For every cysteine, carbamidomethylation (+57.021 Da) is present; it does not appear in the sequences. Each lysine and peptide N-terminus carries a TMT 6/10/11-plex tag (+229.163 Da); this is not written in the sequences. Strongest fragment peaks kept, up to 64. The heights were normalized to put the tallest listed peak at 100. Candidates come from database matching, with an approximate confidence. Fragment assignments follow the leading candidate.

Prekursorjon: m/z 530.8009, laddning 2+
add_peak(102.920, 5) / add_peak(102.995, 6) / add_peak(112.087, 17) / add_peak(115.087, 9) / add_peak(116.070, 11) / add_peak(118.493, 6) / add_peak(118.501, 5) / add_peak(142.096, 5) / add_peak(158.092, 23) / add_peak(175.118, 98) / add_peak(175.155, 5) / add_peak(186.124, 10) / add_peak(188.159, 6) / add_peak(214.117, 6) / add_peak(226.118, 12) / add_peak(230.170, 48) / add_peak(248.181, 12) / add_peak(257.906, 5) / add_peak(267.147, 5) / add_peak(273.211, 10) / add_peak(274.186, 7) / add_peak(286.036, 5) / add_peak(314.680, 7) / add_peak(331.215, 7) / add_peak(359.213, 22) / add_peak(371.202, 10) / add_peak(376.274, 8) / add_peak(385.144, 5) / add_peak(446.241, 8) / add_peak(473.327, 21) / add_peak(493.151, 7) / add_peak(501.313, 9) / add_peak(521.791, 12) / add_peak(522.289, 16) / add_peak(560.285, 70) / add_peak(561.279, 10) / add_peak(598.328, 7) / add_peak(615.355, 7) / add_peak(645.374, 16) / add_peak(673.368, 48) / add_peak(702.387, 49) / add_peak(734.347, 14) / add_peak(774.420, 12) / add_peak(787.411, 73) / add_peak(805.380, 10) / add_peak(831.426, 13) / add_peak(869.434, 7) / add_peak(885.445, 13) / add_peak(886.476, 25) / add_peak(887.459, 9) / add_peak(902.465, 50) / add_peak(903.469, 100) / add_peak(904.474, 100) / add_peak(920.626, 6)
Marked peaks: 175.118 y1 +R, 274.186 y2 +V, 501.313 y4 +LN, 615.355 y5 +N, 702.387 y6 +S, 359.213 b1 +E, 446.241 b2 +S, 560.285 b3 +N, 673.368 b4 +L, 787.411 b5 +N, 886.476 b6 +V, 158.092 y1-NH3, 371.202 y3-NH3, 598.328 y5-NH3, 331.215 a1, 645.374 a4, 521.791 parent-H2O++, 522.289 parent-NH3++, 186.124 int(NV-CO), 214.117 int(NV), 112.087 Imm-R-NH3, 230.170 intact tag
Likeliest peptide: ESNLNVR (confidence 99%)
Calculated monoisotopic mass: 1059.5876 Da; Precursor error: -0.3 ppm; Backbone bonds with an ion: 6 of 6; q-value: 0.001; Stretches of unproven order: none

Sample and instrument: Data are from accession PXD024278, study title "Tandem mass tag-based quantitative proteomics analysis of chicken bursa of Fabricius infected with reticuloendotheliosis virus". The analysed material came from Gallus gallus. Sample details: strain: specific-pathogen-free chicken; material: bursa of Fabricius; fraction: 8. The proteins underwent trypsin digestion. Mass spectrometer Q Exactive Plus, fragmentation HCD.